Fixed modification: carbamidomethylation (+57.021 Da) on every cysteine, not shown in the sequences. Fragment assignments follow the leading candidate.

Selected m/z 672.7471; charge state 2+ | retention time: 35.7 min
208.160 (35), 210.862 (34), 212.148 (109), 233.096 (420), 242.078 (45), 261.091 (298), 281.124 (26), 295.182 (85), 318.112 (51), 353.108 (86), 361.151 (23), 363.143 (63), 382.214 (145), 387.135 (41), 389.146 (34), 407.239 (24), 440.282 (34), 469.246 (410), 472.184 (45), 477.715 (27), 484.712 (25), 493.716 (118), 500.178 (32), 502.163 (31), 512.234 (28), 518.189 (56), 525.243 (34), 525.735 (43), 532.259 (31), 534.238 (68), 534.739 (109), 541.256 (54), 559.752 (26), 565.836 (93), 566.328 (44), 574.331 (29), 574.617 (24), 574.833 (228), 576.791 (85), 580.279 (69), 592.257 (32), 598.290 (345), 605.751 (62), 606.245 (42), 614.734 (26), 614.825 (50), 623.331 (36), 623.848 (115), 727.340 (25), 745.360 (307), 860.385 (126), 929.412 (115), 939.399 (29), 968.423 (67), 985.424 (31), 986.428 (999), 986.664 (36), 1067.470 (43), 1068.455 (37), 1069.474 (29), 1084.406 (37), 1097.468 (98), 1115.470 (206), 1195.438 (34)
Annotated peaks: y_3 (295.182), y_4 (382.214), y_5 (469.246), y_6 (598.290), y_7 (745.360), y_8 (860.385), y_10 (1084.406), b_2 (261.091), b_3 (318.112), y_6-H2O (580.279), y_9-H3PO4 (929.412), y_10-H3PO4 (986.428), y_10-H3PO4++ (493.716), y_11-H3PO4 (1115.470), y_11-H2O (1195.438), b_4-H3PO4 (387.135), b_5-H3PO4 (502.163), a_2 (233.096)
Candidate sequences:
* MEGS(ph)DFESSGGR(+6) (99%)
Mods: phosphorylation on S4 and a heavy SILAC label on R12
Mass error: +0.0 ppm
Bonds covered: 8 of 11
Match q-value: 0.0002
Protein match: Inhibitor of growth protein 5 (ING5, Q8WYH8)
Location: 115-126
Order not fixed by the main ion series: M1-E2, G10-R12

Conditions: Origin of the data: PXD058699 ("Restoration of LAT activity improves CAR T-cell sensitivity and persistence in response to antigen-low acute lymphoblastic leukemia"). Organism(s): Homo sapiens. The sample: strain: Jurkat (CD22BBz CAR clone) co-incubated with NALM6; material: cells; time: 15 min co-incubation; extract: phosphopeptides (TiO2 and Fe-NTA enrichment); fraction: high pH fraction 5. Digestion protease: trypsin. Acquired on Q Exactive HF-X with HCD.